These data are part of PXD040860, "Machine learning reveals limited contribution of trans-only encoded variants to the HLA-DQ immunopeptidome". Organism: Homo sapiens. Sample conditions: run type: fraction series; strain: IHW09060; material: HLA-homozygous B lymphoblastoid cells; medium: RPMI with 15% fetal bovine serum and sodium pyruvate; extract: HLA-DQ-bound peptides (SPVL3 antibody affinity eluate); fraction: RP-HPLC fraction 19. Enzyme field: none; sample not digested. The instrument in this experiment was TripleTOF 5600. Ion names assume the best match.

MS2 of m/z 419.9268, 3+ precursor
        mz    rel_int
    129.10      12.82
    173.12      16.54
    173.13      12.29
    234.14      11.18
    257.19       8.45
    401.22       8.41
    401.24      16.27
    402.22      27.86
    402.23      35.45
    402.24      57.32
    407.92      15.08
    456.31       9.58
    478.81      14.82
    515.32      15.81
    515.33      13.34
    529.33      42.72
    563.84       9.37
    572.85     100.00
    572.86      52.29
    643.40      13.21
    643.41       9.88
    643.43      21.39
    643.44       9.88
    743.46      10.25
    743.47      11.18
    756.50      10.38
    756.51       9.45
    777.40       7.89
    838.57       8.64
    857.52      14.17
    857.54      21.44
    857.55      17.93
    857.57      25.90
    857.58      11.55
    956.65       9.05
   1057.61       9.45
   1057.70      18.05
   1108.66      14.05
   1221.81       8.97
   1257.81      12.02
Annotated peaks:
m/z 234.14: y(2)
m/z 402.23: y(4)
m/z 515.32: y(5)
m/z 643.41: y(6)
m/z 756.50: y(7)
m/z 857.54: y(8)
m/z 478.81: y(9)^2+
m/z 529.33: y(10)^2+
m/z 572.85: y(11)^2+
m/z 401.24: b(4)
m/z 743.46: b(7)
m/z 129.10: y(1)-H2O
m/z 563.84: y(11)-H2O^2+
m/z 173.13: a(2)
Candidate: LSTVTIKIPASK (confidence 0.99)
Mods: none | Precursor error: -9.4 ppm | Share of listed intensity explained: 43% | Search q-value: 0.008 | Source protein: Complement C3 (C3, Q2UVX4) | Species: Bos taurus | Order not shown by the fragments: P9-A10, S11-K12